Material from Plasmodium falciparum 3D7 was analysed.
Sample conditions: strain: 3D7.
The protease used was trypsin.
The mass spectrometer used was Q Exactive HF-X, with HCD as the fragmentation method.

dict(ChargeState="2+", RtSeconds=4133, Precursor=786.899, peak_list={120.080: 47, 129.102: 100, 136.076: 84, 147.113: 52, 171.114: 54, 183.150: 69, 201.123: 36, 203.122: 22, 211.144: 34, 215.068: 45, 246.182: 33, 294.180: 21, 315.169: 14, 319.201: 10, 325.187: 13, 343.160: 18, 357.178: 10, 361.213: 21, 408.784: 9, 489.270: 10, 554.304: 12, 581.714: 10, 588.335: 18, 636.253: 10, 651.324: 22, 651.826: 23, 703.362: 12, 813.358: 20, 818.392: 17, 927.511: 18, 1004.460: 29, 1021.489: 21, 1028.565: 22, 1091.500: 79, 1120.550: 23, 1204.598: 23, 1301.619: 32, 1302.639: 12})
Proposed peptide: IGTPLSWDDVQDVK
Assignment confidence: high, 99%
Formula: C70H109N17O24 | Theoretical neutral mass: 1571.7831 Da | Explained intensity: 49% | Bonds covered: 12 of 13 | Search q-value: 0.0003 | Source protein: glutamate--cysteine ligase (PF3D7_0918900, Q8I2W4) | Species: Plasmodium falciparum | Observed mass: 1571.783 Da | Residues the ladder does not order: I1-G2
Marked peaks:
ion	m/z
y1-18	129.102
y1	147.113
b2	171.114
y2	246.182
internal DVQ	343.160
y3	361.213
y4	489.270
y5	588.335
y11^2	651.324
y11^2 iso1	651.826
y6	703.362
y7	818.392
y8	1004.460
y9	1091.500
y10	1204.598
y11	1301.619